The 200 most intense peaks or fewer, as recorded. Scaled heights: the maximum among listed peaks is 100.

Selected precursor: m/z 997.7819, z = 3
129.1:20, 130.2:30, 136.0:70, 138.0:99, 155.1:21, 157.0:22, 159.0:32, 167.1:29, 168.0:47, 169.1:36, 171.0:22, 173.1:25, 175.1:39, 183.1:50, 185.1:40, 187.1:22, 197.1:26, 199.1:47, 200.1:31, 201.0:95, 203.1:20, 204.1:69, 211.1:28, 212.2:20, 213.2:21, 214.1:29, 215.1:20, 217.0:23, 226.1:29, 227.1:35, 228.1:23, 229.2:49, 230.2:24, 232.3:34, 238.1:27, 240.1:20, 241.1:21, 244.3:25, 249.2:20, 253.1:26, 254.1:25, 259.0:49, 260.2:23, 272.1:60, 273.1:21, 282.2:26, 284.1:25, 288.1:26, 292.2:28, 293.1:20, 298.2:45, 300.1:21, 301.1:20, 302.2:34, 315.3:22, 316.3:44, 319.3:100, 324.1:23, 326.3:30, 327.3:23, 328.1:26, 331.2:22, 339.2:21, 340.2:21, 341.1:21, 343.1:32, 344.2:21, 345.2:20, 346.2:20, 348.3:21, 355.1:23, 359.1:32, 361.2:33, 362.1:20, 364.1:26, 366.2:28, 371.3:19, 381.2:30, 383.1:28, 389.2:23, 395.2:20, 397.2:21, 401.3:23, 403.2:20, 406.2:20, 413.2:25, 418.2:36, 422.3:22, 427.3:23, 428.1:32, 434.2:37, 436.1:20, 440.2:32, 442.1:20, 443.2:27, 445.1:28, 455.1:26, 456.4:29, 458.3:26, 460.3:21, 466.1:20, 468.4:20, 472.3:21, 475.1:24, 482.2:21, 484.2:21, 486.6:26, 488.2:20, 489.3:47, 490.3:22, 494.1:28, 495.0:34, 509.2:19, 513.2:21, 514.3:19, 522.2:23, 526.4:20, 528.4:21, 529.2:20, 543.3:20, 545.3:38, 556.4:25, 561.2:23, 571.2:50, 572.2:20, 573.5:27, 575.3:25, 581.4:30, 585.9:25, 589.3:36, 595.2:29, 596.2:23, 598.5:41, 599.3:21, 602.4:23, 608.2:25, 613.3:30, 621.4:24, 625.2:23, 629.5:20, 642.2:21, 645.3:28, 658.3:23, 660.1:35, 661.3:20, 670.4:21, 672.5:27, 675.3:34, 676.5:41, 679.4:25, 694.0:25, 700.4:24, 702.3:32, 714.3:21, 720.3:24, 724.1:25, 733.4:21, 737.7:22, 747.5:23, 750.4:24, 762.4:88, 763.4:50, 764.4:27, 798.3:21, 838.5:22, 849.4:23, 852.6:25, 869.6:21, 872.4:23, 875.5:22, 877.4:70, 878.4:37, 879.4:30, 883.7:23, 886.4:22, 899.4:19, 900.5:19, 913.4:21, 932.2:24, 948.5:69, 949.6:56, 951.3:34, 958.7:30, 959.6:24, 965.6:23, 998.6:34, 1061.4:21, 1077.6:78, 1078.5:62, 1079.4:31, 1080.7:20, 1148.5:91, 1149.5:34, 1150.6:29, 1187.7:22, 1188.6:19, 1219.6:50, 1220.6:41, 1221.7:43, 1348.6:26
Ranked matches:
  LDSPPPS[+79.9663]PITEASEAAEAAEADSWAVSGR | 55%
  LDSPPPSPIT[+79.9663]EASEAAEAAEADSWAVSGR | 25%
  LDSPPPSPITEAS[+79.9663]EAAEAAEADSWAVSGR | 10%
  LDS[+79.9663]PPPSPITEASEAAEAAEADSWAVSGR | 5%
Localization is not certain.
Protein: 182 kDa tankyrase-1-binding protein (Tnks1bp1, P58871)
Protein's organism: Mus musculus
Fragment matches for the first candidate:
  159.0 immonium W
  175.1 y1
  211.1 b2-H2O
  229.2 b2
  232.3 y2
  298.2 b3-H2O
  316.3 b3
  319.3 y3
  413.2 b4
  418.2 y4
  472.3 y5-NH3
  489.3 y5
  589.3 b6-H2O
  675.3 y6
  762.4 y7
  763.4 y7 M+1
  877.4 y8
  878.4 y8 M+1
  948.5 y9
  1077.6 y10
  1078.5 y10 M+1
  1148.5 y11
  1149.5 y11 M+1
  1219.6 y12
  1220.6 y12 M+1
  1348.6 y13

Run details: The material is from Mus musculus. Instrument used: Orbitrap Fusion Lumos. Low-resolution MS/MS; allow 0.5 m/z on fragment masses.